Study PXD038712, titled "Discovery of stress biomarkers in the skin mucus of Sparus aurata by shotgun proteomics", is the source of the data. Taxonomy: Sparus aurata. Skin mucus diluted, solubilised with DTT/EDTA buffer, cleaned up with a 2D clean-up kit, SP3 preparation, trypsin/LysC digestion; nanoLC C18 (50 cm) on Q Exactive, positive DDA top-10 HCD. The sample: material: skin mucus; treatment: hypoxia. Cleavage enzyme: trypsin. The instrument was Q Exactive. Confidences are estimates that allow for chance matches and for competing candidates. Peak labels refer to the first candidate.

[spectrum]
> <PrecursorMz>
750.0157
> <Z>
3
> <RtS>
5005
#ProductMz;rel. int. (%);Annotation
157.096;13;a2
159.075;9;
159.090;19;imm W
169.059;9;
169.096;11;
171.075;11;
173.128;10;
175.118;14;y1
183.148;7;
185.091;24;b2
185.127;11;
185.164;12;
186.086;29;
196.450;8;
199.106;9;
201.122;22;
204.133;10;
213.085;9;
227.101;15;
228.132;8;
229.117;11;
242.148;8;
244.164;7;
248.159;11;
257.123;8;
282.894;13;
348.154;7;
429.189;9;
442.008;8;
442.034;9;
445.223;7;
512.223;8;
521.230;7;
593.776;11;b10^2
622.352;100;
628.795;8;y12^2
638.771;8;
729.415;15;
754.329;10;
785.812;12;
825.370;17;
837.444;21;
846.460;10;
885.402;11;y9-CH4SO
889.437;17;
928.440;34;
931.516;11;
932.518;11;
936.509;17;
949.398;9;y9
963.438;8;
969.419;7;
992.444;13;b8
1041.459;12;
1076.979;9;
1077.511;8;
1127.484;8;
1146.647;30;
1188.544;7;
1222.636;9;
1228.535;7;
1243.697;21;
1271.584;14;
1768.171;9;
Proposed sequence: SPWSNKYEPPIEDGAM[Oxidation]PSAR
Reliability: highly likely, 90%
Theoretical neutral mass: 2247.0266 Da
Backbone bonds with an ion: 5 of 19
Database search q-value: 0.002
From protein: F-actin-capping protein subunit beta (CAPZB, A0A671TJJ0)
Taxon: Sparus aurata
Precursor neutral mass: 2247.025 Da
Order not fixed by the main ion series: S1-P2, W3-E8, E12-A19
Another precursor seems to contribute: GQAPPLVTTNFQVK (2+, m/z 750.41): b2 186.09, b3 257.12, y7 837.44, y8 936.51, y10 1146.65, y11 1243.70